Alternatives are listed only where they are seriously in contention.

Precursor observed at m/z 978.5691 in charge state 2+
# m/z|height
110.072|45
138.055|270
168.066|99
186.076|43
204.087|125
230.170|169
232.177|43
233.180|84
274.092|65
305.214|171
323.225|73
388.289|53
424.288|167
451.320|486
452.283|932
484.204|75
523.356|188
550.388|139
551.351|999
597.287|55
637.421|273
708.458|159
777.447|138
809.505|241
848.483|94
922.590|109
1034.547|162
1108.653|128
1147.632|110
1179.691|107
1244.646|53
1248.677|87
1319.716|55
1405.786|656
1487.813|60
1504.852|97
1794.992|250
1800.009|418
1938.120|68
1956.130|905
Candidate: (tmtpro)-FVPEAGEITASVK(tmtpro)
Estimated confidence: very high, 99%
Theoretical neutral mass: 1955.1225 Da | Error: +0.6 ppm | Explained intensity: 78% | Cleavages seen: 10 of 12 | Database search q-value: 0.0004 | Protein's organism: Python bivittatus | Measured neutral mass: 1955.124 Da
Identified fragments: whole tag at 305.214, a1 at 424.288, y1 at 451.320, b1 at 452.283, internal PEAGE at 484.204, a2 at 523.356, y2 at 550.388, b2 at 551.351, internal PEAGEI at 597.287, y3 at 637.421, y4 at 708.458, b4 at 777.447, y5 at 809.505, b5 at 848.483, y6 at 922.590, b7 at 1034.547, y8 at 1108.653, b8 at 1147.632, y9 at 1179.691, b9 at 1248.677, b10 at 1319.716, y11 at 1405.786, b12-H2O at 1487.813, y12 at 1504.852, p at 1956.130

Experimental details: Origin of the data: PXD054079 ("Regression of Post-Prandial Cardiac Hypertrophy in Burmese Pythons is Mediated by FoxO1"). Derived from Python bivittatus. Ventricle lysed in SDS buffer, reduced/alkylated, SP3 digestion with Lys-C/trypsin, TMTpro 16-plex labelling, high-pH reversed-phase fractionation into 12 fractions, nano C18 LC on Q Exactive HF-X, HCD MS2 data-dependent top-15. Experimental condition: material: heart ventricle tissue; mixed: pooled feeding timepoints (TMT multiplex). Digestion: trypsin. These spectra were measured on Q Exactive HF-X. Fragments with a clear isotope pattern were recalculated as singly charged ions.